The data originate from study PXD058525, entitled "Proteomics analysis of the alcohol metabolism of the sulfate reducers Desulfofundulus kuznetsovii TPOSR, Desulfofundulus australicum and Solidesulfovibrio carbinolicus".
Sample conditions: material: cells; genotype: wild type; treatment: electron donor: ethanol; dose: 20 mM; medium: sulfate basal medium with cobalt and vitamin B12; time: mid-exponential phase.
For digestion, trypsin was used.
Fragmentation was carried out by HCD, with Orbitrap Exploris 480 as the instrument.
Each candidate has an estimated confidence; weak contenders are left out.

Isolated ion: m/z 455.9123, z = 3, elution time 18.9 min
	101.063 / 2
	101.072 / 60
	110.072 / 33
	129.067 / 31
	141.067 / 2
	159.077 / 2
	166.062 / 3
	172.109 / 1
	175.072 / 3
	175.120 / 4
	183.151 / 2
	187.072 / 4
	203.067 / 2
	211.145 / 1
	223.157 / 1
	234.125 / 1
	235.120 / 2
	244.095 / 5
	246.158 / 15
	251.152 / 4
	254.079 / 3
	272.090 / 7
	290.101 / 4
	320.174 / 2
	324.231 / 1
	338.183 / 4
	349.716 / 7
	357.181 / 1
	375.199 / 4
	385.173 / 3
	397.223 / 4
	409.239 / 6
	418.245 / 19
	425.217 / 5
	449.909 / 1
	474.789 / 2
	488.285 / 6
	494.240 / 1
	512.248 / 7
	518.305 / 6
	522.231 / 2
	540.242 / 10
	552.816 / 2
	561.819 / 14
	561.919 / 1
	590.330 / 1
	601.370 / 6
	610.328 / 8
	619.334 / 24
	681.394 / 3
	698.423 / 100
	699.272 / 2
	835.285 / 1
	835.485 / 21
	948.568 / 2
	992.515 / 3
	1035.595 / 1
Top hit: GADSSIHPLLEAR (confidence 0.99)
Modified residues: none; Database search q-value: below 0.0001; Protein match: ATP synthase gamma chain (atpG, A0A4P6HS73); Position in protein: 59-71; Measured neutral mass: 1364.715 Da; Residues the ladder does not order: G1-A2
Matched peaks:
| m/z | ion |
|---|---|
| 101.072 | a2 |
| 110.072 | Imm-H |
| 129.067 | b2 |
| 159.077 | internal AD-CO |
| 175.072 | internal SS |
| 175.120 | y1 |
| 183.151 | internal PL-CO |
| 187.072 | internal AD |
| 203.067 | internal DS |
| 211.145 | internal PL |
| 223.157 | internal IH-CO |
| 235.120 | internal HP |
| 244.095 | b3 |
| 246.158 | y2 |
| 251.152 | internal IH |
| 272.090 | internal DSS-H2O |
| 290.101 | internal DSS |
| 320.174 | internal SIH-H2O |
| 324.231 | internal PLL |
| 338.183 | internal SIH |
| 349.716 | y6 2+ |
| 375.199 | y3 |
| 409.239 | y7-H2O 2+ |
| 418.245 | y7 2+ |
| 425.217 | internal SSIH |
| 449.909 | p-H2O 3+ |
| 474.789 | y8 2+ |
| 488.285 | y4 |
| 518.305 | y9 2+ |
| 552.816 | y10-H2O 2+ |
| 561.819 | y10 2+ |
| 601.370 | y5 |
| 610.328 | y11-H2O 2+ |
| 619.334 | y11 2+ |
| 681.394 | y6-NH3 |
| 698.423 | y6 |
| 835.485 | y7 |
| 948.568 | y8 |
| 1035.595 | y9 |